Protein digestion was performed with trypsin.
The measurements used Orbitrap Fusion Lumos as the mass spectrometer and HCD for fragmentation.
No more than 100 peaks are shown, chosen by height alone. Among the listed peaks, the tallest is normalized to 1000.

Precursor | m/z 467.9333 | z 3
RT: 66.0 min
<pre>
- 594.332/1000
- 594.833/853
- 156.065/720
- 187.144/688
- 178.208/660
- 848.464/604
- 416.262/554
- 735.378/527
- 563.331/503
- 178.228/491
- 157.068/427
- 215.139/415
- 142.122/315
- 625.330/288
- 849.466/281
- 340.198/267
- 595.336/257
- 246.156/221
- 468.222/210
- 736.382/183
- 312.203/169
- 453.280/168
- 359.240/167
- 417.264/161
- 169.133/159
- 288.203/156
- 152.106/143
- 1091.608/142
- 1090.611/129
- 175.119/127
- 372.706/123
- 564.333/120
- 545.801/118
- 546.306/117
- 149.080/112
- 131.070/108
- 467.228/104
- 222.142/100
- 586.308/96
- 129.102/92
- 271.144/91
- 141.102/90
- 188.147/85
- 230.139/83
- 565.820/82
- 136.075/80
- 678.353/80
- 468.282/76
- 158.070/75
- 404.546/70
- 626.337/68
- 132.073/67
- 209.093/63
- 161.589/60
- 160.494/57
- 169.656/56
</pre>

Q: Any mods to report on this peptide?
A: Yes, it has a diglycine remnant of ubiquitin on K4.

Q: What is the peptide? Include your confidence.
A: LTPK[+114.0429]LGDFGLAR (very high, 99%)

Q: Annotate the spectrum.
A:
594.332: y10++
594.833: y10++ 13C
187.144: a2
848.464: y8
416.262: y4
735.378: y7
563.331: y5
215.139: b2
625.330: PK[+114.0429]LGD internal
849.466: y8 13C
340.198: PK[+114.0429] internal
595.336: y10++ 13C2
246.156: y2
736.382: y7 13C
312.203: PK[+114.0429]-CO internal
453.280: PK[+114.0429]L internal
359.240: y3
417.264: y4 13C
1091.608: y9 13C
1090.611: y9
175.119: y1
564.333: y5 13C
545.801: y9++
546.306: y9++ 13C
188.147: a2 13C
678.353: y6
626.337: PK[+114.0429]LGD internal 13C

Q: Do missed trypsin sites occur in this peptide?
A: There are none.

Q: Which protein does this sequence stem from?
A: Interleukin-1 receptor-associated kinase 1 (IRAK1, P51617), residues 352 to 363.

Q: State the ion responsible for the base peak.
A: At m/z 594.332 the ion is y10++, which denotes the last 10 residues (PKLGDFGLAR), charge 2+.